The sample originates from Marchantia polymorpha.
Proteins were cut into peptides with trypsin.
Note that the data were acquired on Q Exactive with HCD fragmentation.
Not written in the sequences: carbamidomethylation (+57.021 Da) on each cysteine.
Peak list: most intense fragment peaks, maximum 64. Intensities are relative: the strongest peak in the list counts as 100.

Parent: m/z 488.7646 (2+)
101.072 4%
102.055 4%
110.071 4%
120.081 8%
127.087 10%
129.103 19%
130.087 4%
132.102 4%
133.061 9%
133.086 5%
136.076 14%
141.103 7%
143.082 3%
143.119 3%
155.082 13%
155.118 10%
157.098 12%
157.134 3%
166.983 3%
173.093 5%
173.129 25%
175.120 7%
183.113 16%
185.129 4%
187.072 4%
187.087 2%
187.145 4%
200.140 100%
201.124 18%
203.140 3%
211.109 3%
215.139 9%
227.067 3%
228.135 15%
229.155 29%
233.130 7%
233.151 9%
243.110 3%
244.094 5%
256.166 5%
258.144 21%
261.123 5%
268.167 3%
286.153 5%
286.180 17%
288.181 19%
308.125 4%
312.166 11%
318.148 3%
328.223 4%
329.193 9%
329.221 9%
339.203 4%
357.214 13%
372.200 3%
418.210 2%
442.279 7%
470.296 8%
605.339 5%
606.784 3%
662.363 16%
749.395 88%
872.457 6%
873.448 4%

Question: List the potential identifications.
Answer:
1) NISGYLPGR, 0.99

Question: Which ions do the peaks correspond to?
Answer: int PG-CO at 127.087, immonium Y at 136.076, int PG at 155.082, int IS-CO at 173.129, y1 at 175.120, int IS-H2O at 183.113, a2 at 200.140, int IS at 201.124, b2-NH3 at 211.109, b2 at 228.135, int ISG at 258.144, int LPG at 268.167, int SGY at 308.125, y3-NH3 at 312.166, y3 at 329.193, y4 at 442.279, y5 at 605.339, y6 at 662.363, y7 at 749.395

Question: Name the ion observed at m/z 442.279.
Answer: That peak, m/z 442.279, is y4: the last 4 residues (LPGR), charge 1+.

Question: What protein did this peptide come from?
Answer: CBM20 domain-containing protein (AXG93_4295s1460, A0A176WC31), residues 585 to 593; the same sequence is also encoded elsewhere (other genes: 1).